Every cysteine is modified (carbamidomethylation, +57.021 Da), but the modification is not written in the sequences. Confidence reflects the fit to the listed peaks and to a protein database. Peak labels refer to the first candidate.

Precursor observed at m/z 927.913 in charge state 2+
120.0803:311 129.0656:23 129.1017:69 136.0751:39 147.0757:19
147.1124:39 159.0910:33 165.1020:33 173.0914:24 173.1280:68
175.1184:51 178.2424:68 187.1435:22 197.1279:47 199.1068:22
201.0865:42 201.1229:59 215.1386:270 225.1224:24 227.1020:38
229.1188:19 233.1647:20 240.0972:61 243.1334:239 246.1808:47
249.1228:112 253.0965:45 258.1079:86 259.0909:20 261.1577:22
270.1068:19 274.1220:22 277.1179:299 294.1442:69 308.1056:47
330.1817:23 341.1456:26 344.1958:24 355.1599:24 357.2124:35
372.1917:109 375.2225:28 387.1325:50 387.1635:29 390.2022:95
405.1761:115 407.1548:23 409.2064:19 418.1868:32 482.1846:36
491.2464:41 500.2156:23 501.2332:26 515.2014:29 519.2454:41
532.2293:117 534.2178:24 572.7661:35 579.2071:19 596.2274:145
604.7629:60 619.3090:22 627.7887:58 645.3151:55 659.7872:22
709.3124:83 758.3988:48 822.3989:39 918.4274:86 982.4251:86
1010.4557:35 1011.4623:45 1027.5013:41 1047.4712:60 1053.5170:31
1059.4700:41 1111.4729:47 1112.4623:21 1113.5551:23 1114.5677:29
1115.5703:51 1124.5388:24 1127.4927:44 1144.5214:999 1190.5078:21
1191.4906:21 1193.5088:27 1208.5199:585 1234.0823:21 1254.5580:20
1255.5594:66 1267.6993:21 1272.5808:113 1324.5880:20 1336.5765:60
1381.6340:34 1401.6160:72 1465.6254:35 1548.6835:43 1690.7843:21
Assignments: 1144.5214 -> y9-CH4SO | 1208.5199 -> y9 | 120.0803 -> imm F | 215.1386 -> a2 | 243.1334 -> b2 | 596.2274 -> y4 | 532.2293 -> y4-CH4SO | 405.1761 -> internal FEQ | 1272.5808 -> y10-CH4SO | 372.1917 -> b3-H2O | 390.2022 -> b3 | 982.4251 -> y7 | 918.4274 -> y7-CH4SO | 709.3124 -> y5 | 1401.6160 -> y11-CH4SO | 1336.5765 -> y10 | 1047.4712 -> y8-CH4SO | 604.7629 -> y9++ | 645.3151 -> y5-CH4SO | 175.1184 -> y1 | 387.1325 -> internal PEC | 758.3988 -> y6-CH4SO | 1111.4729 -> y8 | 1548.6835 -> y12-CH4SO | 519.2454 -> b4 | 491.2464 -> a4 | 822.3989 -> y6 | 482.1846 -> y3 | 572.7661 -> y9-CH4SO++ | 1465.6254 -> y11 | 418.1868 -> y3-CH4SO | 387.1635 -> internal FEQ-H2O | 501.2332 -> b4-H2O | 225.1224 -> b2-H2O | 355.1599 -> internal EQP | 500.2156 -> internal PECL | 659.7872 -> y10-H2O++ | 1190.5078 -> y9-H2O | 1191.4906 -> y9-NH3 | 579.2071 -> y4-NH3
Candidate: EIFEQPECLINCM(+15.99)R
P(correct): 99%
Mods: oxidation on M13 | Chemical formula: C77H123N21O26S3 | Share of listed intensity explained: 64% | Bonds covered: 11 of 13
Likely also present: AEGTLGNSIGDNWYEVK [z=2] - 147.1124 -> y1 | 201.0865 -> b2 | 246.1808 -> y2 | 258.1079 -> b3 | 375.2225 -> y3 | 1010.4557 -> y8 | 1381.6340 -> y12

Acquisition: The analysed material came from Prevotella intermedia ATCC 25611 = DSM 20706. Sample conditions: strain: ATCC 25611; medium: brain-heart infusion and tryptic soy broth with hemin, vitamin K and cysteine; time: 24 h growth. Proteins were cut into peptides with trypsin. What were the spectra measured on? Orbitrap Fusion Lumos.